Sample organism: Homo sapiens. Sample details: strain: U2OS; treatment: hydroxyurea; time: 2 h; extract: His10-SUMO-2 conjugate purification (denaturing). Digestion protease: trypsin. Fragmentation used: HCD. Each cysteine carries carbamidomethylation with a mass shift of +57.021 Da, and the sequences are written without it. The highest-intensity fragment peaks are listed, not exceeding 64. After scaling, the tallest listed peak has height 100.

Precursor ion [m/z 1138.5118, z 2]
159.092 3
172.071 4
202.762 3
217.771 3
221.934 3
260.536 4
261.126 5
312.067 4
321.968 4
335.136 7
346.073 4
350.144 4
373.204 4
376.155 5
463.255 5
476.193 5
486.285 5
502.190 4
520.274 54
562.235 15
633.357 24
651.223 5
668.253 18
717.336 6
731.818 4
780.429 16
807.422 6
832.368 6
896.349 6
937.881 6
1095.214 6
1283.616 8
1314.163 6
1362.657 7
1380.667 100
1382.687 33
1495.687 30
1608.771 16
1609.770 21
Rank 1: GNYWM(ox)LDPSSDDVFIGGTTGK (secure)
Mods: oxidation on M5
Monoisotopic mass: 2275.0103 Da
Mass error: -0.6 ppm
Matched intensity: 77%
Bonds covered: 10 of 20
From protein: Forkhead box protein G1 (FOXG1, P55316)
Protein positions: 252-272
Species: Homo sapiens
Observed mass: 2275.009 Da
Residues the ladder does not order: G1-N2, W4-M5, S9-V13, G17-K21
Identified fragments:
| m/z | ion |
|---|---|
| 463.255 | y5 |
| 520.274 | y6 |
| 633.357 | y7 |
| 780.429 | y8 |
| 1283.616 | y13 |
| 1380.667 | y14 |
| 1495.687 | y15 |
| 1608.771 | y16 |
| 172.071 | b2 |
| 335.136 | b3 |
| 668.253 | b5 |
| 896.349 | b7 |
| 1362.657 | y14-H2O |
| 651.223 | b5-NH3 |
| 717.336 | b6-CH4SO |
| 832.368 | b7-CH4SO |
| 261.126 | internal-M(ox)L |
| 376.155 | internal-M(ox)LD |
| 562.235 | internal-WM(ox)LD |
| 159.092 | Imm-W |
| 1609.770 | y16 13C |